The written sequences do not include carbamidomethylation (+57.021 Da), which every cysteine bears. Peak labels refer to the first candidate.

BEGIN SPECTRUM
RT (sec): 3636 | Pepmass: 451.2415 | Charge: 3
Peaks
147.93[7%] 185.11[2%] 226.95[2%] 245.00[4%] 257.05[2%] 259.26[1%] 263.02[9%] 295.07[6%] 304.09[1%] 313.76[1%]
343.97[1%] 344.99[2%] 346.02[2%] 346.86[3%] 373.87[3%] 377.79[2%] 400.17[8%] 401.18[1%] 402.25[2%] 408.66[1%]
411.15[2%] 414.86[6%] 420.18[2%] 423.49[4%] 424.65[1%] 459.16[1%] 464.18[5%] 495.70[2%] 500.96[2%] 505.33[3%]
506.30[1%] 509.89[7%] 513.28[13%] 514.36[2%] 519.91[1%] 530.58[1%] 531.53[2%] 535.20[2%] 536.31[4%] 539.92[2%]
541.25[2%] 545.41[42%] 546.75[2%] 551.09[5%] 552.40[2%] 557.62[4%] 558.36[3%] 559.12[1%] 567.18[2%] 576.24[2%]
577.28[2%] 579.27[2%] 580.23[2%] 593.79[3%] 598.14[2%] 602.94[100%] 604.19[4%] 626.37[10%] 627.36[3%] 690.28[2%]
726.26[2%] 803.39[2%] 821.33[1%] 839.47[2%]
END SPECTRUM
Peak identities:
| m/z | ion |
|---|---|
| 147.93 | y_1 +E |
| 263.02 | y_2 +D |
| 598.14 | y_5 +YTA |
| 726.26 | y_6 +K |
| 400.17 | b_4 |
| 513.28 | b_5 +I |
| 626.37 | b_6 +L |
| 509.89 | b_9²⁺ +KYT |
| 545.41 | b_10²⁺ +A |
| 602.94 | b_11²⁺ +D |
| 245.00 | y_2-H2O |
| 536.31 | b_10-H2O²⁺ |
| 593.79 | b_11-H2O²⁺ |
| 401.18 | b_4+i |
| 514.36 | b_5+i |
| 627.36 | b_6+i |
Rank 1: KGDVILKYTADE [confident, 99%]
Mods: none
Chemical formula: C60H98N14O21
Matched intensity: 67%
Source protein: Eukaryotic translation initiation factor 1A (tif11, P55877)
Species: Schizosaccharomyces pombe
Measured neutral mass: 1350.703 Da
Residues the ladder does not order: K1-V4, Y8-T9

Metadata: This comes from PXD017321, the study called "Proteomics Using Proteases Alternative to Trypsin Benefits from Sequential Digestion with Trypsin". The sample was obtained from Schizosaccharomyces pombe OY26. Experimental condition: strain: oy26; material: whole cell lysate; extract: in-gel digest with GluC. Enzyme: Glu-C. Instrument: LTQ Orbitrap Elite, CID. Low-resolution MS/MS; allow 0.5 m/z on fragment masses.